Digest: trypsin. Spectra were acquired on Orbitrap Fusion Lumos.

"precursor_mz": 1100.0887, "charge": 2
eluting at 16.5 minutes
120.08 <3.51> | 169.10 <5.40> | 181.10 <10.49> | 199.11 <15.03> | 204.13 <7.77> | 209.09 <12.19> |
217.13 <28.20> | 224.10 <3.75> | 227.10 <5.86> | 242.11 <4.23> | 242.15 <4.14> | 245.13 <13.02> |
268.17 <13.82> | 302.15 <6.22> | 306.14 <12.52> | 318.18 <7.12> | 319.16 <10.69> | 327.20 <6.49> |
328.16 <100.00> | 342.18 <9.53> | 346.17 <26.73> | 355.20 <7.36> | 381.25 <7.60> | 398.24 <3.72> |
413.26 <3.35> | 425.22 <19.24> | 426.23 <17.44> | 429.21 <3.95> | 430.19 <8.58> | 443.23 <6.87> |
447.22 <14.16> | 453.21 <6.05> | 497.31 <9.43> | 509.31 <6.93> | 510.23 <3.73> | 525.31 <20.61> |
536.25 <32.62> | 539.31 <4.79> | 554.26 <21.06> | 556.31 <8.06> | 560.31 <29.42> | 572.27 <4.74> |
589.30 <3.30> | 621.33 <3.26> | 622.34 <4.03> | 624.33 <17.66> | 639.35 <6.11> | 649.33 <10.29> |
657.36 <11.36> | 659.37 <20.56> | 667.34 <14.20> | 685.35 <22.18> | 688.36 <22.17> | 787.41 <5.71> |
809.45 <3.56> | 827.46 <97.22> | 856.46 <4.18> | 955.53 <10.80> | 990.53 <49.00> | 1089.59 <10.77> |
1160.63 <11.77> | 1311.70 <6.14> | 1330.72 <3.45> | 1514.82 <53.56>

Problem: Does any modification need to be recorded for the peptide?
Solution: The answer is no.

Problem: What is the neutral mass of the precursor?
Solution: 2198.163 Da, from (m/z − 1.00728) × 2.

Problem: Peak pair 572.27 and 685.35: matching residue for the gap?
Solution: They sit 113.08 apart, and that matches leucine or isoleucine (L/I) (residue mass 113.08).

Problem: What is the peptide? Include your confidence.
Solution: EPPFTLPSGLAVYPAVLQDGK (very high)

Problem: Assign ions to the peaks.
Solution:
y2 204.13
y3 319.16
y4 447.22
y5 560.31
y6 659.37
y8 827.46
y9 990.53
y10 1089.59
y11 1160.63
y13 1330.72
y15 1514.82
b2 227.10
b5 572.27
b6 685.35
y4-18 429.21
y4-17 430.19
y8-18 809.45
y13-17^2+ 657.36
y17-17^2+ 856.46
b2-18 209.09
b3-18 306.14
b4-18 453.21
b5-18 554.26
b6-18 667.34
a2 199.11
int(PA) 169.10
int(PF-28) 217.13
int(PSG-18) 224.10
int(PSG) 242.11
int(LQ) 242.15
int(PF) 245.13
int(PAV) 268.17
int(PFT-18) 328.16
int(PPF) 342.18
int(PFT) 346.17
int(LPSG) 355.20
int(PAVL) 381.25
int(PSGLA) 426.23
int(PPFT) 443.23
int(PAVLQ) 509.31
int(PSGLAV) 525.31
int(PPFTL) 556.31
int(PAVLQD) 624.33
immonium F 120.08

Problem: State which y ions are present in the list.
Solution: y2, y3, y4, y5, y6, y8, y9, y10, y11, y13 and y15.

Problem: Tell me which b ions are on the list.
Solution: b2, b5 and b6.

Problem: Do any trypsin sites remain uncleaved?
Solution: No site was missed.

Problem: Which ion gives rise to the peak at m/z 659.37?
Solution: m/z 659.37 is due to y6, that is, the last 6 residues (VLQDGK), charge 1+.